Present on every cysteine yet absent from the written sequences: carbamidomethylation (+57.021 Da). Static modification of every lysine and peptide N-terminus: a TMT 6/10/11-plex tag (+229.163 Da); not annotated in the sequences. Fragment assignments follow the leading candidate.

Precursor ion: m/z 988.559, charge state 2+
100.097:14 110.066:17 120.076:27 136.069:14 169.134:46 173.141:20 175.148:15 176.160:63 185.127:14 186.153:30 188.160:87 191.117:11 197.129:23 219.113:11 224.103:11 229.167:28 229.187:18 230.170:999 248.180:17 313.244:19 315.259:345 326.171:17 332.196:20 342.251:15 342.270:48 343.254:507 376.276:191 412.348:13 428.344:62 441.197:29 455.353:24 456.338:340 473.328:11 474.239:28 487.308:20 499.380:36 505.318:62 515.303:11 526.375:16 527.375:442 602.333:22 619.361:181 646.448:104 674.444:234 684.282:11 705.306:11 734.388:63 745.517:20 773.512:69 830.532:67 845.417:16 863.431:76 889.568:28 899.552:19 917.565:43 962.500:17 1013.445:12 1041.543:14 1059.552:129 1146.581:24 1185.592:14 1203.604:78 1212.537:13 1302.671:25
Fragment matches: 376.276 is y1 +K, 505.318 is y2 +E, 619.361 is y3 +N, 734.388 is y4 +D, 863.431 is y5 +E, 962.500 is y6 +V, 1059.552 is y7 +P, 1146.581 is y8 +S, 1203.604 is y9 +G, 1302.671 is y10 +V, 343.254 is b1 +I, 456.338 is b2 +I, 527.375 is b3 +A, 674.444 is b4 +F, 773.512 is b5 +V, 830.532 is b6 +G, 917.565 is b7 +S, 487.308 is y2-H2O, 602.333 is y3-NH3, 845.417 is y5-H2O, 1041.543 is y7-H2O, 1185.592 is y9-H2O, 899.552 is b7-H2O, 315.259 is a1, 428.344 is a2, 499.380 is a3, 646.448 is a4, 745.517 is a5, 889.568 is a7, 169.134 is internal PV-CO, 185.127 is internal IA, 191.117 is internal AF-CO, 197.129 is internal PV, 219.113 is internal AF, 326.171 is internal PVE, 332.196 is internal IAF, 441.197 is internal PVED, 684.282 is internal PVEDNE, 230.170 is tag ion
Matches:
1. IIAFVGSPVEDNEK - 99%
PTMs: only the fixed ones; Explained intensity: 88%; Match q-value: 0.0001; Protein: 26S proteasome non-ATPase regulatory subunit 4 (PSMD4, P55036); Protein positions: 109-122; Organism: Homo sapiens; Order not fixed by the main ion series: none

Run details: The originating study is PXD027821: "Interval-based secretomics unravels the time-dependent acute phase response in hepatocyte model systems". The sample is from Homo sapiens. Sample conditions: material: secretome (cell culture supernatant). Proteins were cut into peptides with trypsin. Which instrument? Q Exactive.